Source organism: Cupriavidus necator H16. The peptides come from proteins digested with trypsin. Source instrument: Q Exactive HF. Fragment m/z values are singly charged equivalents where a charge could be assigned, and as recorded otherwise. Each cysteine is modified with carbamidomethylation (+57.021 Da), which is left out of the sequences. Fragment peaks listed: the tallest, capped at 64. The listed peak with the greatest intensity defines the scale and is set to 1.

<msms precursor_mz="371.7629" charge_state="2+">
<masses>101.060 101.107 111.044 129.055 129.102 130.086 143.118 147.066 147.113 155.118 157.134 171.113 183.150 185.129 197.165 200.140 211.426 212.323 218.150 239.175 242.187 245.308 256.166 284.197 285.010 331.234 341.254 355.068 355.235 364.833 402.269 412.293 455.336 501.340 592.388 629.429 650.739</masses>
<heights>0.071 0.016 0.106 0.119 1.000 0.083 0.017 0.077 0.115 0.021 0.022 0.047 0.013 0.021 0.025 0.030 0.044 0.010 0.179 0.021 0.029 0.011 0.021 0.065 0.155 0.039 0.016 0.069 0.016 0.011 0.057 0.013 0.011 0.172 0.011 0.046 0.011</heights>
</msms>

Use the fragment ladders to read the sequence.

The neutral mass calculated from the precursor m/z 371.7629 and charge 2+ is 741.511 Da.

y ladder, read from the C-terminal end, beginning with water plus a proton (19.018):
y1 147.113: +128.095 = K
y2 218.150: +71.037 = A
y3 331.234: +113.084 = L/I
y4 402.269: +71.035 = A
y5 501.340: +99.071 = V
y6 629.429: +128.089 = K
Gap between the last y ion and the whole peptide (MH+): 113.09 = L/I

b series, read from the N-terminus, beginning at a proton (1.007):
b2 242.187: +241.180 = a gap consistent with K + L/I
b3 341.254: +99.067 = V
b4 412.293: +71.039 = A
From: last b ion; to: whole peptide (MH+ - H2O); difference: 312.21 = possibly R + R

So the match is LKVAIAK, and its mass works out to 741.511 Da. The steps do not tell L from I, so the letters chosen there are not shown by the ladders.

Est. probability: 99%
Ion assignments: 129.102 y1-H2O+, 218.150 y2+, 501.340 y5+, 147.113 y1+, 130.086 y1-NH3+, 284.197 VAI internal, 402.269 y4+, 629.429 y6+, 331.234 y3+, 200.140 y2-H2O+, 242.187 b2+, 256.166 AIA internal, 341.254 b3+, 101.107 imm. K, 355.235 VAIA internal, 412.293 b4+